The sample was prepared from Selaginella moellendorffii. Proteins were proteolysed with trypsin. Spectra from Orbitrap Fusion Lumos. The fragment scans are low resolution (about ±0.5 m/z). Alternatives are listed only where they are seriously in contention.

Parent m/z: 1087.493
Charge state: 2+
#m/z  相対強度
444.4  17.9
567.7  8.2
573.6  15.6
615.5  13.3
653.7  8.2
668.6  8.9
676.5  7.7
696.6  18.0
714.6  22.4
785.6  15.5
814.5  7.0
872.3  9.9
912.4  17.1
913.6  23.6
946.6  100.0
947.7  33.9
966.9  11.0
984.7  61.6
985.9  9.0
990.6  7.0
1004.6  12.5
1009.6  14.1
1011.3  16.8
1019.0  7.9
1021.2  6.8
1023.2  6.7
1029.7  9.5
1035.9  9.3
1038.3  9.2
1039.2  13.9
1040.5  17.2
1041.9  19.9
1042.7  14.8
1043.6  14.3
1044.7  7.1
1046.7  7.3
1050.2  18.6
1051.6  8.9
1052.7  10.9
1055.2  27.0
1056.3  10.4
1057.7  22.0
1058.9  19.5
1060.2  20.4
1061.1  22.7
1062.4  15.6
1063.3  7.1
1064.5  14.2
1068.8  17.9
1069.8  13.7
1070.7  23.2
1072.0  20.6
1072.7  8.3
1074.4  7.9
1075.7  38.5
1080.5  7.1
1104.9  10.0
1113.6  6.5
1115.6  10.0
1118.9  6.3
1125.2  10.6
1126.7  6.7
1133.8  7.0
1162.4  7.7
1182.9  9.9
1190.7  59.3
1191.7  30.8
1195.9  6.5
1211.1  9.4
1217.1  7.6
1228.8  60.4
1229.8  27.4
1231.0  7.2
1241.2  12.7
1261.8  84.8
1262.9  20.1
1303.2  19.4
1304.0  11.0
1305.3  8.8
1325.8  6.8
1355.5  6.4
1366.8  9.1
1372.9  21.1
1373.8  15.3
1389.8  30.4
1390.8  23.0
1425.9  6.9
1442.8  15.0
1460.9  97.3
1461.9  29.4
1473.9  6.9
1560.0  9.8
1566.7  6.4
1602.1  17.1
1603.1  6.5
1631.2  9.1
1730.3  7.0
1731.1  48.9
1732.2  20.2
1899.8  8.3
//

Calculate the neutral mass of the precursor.
2172.971 Da, the result of (m/z minus 1.00728) times 2.

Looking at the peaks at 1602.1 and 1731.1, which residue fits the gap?
The two peaks differ by 129.0; this matches glutamate (E), residue mass 129.0.

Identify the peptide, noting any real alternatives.
ALETEAVAQADEPM[Oxidation]EEPAEK
P(correct): 0.99

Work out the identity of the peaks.
444.4 (y4); 573.6 (y5); 946.6 (y8); 1075.7 (y9); 1190.7 (y10); 1261.8 (y11); 1389.8 (y12); 1460.9 (y13); 1560.0 (y14); 615.5 (b6); 714.6 (b7); 785.6 (b8); 913.6 (b9); 984.7 (b10); 1228.8 (b12); 1325.8 (b13); 1602.1 (b15); 1731.1 (b16); 1442.8 (y13-18); 696.6 (b7-18); 947.7 (y8 iso1); 1191.7 (y10 iso1); 1229.8 (b12 iso1); 1262.9 (y11 iso1); 1390.8 (y12 iso1); 1461.9 (y13 iso1); 1603.1 (b15 iso1); 1732.2 (b16 iso1)

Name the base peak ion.
Peak m/z 946.6 -> y8: the last 8 residues (PMEEPAEK), charge 1+.

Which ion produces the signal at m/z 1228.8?
m/z 1228.8, ion b12, the first 12 residues (ALETEAVAQADE), charge 1+.

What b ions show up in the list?
b6, b7, b8, b9, b10, b12, b13, b15 and b16.